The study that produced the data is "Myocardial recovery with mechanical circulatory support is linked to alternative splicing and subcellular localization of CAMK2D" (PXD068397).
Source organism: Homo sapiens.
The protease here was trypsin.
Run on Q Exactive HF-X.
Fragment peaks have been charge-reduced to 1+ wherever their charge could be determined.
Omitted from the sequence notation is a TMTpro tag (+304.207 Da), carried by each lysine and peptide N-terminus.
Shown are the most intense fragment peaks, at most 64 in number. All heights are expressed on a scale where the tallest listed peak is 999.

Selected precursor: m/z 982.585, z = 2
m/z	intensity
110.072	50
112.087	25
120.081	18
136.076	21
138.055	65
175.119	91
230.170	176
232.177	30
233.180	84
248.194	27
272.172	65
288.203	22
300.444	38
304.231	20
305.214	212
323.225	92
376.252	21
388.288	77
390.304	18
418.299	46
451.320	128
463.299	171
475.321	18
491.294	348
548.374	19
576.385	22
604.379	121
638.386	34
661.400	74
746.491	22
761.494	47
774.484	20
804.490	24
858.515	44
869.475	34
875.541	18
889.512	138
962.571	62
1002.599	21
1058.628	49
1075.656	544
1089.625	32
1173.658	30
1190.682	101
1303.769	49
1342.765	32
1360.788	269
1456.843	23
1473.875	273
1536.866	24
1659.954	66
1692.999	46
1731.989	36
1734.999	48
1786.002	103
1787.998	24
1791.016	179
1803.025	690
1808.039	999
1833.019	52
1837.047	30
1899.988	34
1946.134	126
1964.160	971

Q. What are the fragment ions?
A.
112.09,immonium R-NH3
175.12,y1
272.17,y2
305.21,tag ion
463.30,a1
491.29,b1
576.39,a2
604.38,b2
661.40,b3
746.49,a4
761.49,y4
774.48,b4
858.52,y5-NH3
875.54,y5
889.51,b5
962.57,y6
1002.60,b6
1058.63,y7-NH3
1075.66,y7
1089.63,b7
1173.66,y8-NH3
1190.68,y8
1303.77,y9
1360.79,y10
1456.84,y11-NH3
1473.88,y11
1693.00,b10
1964.16,precursor

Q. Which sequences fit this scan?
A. WIGLDLSNGKPR
Reliability: 0.99

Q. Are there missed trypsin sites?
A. Count: 0.

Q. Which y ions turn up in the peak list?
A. y1, y2, y4, y5, y6, y7, y8, y9, y10 and y11.

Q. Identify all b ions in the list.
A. b1, b2, b3, b4, b5, b6, b7 and b10.

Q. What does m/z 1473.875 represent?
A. Assignment for m/z 1473.875: y11, i.e. the last 11 residues (IGLDLSNGKPR), charge 1+.